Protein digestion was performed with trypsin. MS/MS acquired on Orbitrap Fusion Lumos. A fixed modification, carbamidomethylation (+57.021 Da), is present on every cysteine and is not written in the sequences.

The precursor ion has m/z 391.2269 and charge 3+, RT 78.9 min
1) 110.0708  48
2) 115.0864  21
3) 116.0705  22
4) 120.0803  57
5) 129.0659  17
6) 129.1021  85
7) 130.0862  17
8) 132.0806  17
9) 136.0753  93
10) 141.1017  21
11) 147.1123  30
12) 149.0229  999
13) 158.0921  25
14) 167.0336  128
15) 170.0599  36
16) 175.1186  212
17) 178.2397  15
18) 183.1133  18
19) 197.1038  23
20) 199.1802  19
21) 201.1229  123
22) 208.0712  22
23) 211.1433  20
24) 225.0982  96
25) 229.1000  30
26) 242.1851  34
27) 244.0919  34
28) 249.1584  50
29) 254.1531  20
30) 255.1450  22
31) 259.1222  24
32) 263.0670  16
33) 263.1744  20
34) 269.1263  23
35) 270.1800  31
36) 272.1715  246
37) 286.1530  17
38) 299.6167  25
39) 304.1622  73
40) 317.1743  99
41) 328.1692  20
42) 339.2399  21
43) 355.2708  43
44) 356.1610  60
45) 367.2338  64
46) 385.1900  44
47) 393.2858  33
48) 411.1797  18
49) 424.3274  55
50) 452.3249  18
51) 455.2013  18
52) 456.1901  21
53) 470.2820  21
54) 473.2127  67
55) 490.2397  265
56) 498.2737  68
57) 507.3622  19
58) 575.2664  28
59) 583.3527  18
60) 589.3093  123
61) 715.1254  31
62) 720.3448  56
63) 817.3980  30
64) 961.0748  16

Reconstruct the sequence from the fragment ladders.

The precursor has m/z 391.2269 and charge 3+, which gives a neutral mass of 1170.659 Da.

From the C-terminus, the y series, with water plus one proton (19.018) as its origin:
y1 175.1186: +156.1008 = R
y2 304.1622: +129.0436 = E
y3 490.2397: +186.0775 = W
y4 589.3093: +99.0696 = V
y5 720.3448: +131.0355 = M
y6 817.3980: +97.0532 = P
Between the last y ion and the whole peptide (MH+): 354.27 = a gap (residues unknown)

Series: b; read from: N-terminus; start: a proton (1.007):
b2 242.1851: +241.1778 = tentatively K + L/I, order unknown
b3 355.2708: +113.0857 = L/I
b4 452.3249: +97.0541 = P
b5 583.3527: +131.0278 = M

The steps fix {241.1778}LPMVWER, where a mass stands for residues that they leave open. L stands for leucine or isoleucine, which have the same mass.

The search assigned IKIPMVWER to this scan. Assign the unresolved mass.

- IK: calculated 241.179, observed 241.1778
Calculated mass 1170.658 Da; observed 1170.659 Da.

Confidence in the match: 99%
Matched peaks:
* 158.0921 = y1-NH3
* 175.1186 = y1
* 242.1851 = b2
* 286.1530 = y2-H2O
* 304.1622 = y2
* 328.1692 = PMV internal
* 339.2399 = KIP internal
* 355.2708 = b3
* 424.3274 = a4
* 452.3249 = b4
* 470.2820 = KIPM internal
* 473.2127 = y3-NH3
* 490.2397 = y3
* 583.3527 = b5
* 589.3093 = y4
* 720.3448 = y5
* 817.3980 = y6